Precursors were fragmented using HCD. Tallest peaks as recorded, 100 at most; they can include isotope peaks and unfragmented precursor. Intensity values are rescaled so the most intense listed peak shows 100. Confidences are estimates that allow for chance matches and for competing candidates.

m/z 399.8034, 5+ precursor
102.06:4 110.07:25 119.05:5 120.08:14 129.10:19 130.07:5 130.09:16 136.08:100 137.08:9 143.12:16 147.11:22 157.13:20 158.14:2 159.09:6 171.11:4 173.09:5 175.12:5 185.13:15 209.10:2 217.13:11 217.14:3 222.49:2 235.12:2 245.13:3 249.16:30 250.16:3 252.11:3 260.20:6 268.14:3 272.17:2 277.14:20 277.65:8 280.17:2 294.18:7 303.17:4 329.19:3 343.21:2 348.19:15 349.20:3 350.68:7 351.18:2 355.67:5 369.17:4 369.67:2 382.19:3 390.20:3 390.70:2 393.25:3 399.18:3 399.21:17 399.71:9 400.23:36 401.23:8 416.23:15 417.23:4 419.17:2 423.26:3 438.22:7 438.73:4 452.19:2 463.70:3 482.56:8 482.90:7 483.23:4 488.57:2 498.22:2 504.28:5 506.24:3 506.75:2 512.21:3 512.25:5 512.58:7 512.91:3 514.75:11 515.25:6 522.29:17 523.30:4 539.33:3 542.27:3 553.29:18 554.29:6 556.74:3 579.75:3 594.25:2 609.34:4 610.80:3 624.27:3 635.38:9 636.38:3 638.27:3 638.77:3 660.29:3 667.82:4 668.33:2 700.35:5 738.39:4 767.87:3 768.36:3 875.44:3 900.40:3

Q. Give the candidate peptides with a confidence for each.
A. ALYLAENHAHHEWYLK, 99%

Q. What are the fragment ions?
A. 136.08: imm. Y | 110.07: imm. H | 147.11: y1 | 157.13: a2 | 129.10: y1-H2O | 130.09: y1-NH3 | 185.13: b2 | 348.19: b3 | 137.08: imm. Y M+1 | 438.22: y6²⁺ | 512.58: y12³⁺ M+1 | 260.20: y2 | 159.09: imm. W | 512.25: y12³⁺ | 667.82: y10²⁺ | 102.06: imm. E | 609.34: y4 | 438.73: y6²⁺ M+1 | 738.39: y5 | 349.20: b3 M+1 | 767.87: y12²⁺ | 610.80: y9²⁺ | 512.91: y12³⁺ M+2 | 423.26: y3 | 875.44: y6 | 252.11: int(NH) | 768.36: y12²⁺ M+1 | 542.27: y8²⁺ | 488.57: y11³⁺ | 668.33: y10²⁺ M+1 | 158.14: a2 M+1 | 452.19: int(AENH) | 506.75: y7²⁺ | 209.10: int(HA)

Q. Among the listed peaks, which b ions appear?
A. b2 and b3.